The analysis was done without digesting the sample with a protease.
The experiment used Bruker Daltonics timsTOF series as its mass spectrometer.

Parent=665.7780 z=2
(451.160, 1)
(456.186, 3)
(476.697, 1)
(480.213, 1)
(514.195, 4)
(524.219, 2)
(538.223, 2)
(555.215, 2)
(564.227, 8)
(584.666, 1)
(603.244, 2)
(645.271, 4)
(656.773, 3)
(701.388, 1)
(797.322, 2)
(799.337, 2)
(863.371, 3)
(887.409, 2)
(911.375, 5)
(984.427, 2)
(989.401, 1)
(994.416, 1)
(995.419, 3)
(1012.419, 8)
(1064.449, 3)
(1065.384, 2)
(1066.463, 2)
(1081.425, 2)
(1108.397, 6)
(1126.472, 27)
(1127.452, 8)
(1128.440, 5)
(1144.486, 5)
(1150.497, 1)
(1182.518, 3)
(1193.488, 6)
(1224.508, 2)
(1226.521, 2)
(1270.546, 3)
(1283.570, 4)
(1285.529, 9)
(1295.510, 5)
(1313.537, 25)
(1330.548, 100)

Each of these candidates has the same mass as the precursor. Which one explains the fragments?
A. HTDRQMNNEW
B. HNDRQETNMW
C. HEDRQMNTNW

C, which is HEDRQMNTNW.

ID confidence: 0.99
Peak annotations: y8 at 1064.449; y9 at 1193.488; b4 at 538.223; b6 at 797.322; b7 at 911.375; b7^2 at 456.186; b8 at 1012.419; b9 at 1126.472; y8-17^2 at 524.219; b8-18 at 994.416; b8-17 at 995.419; b9-17^2 at 555.215; a8 at 984.427; parent-18^2 at 656.773; parent at 1330.548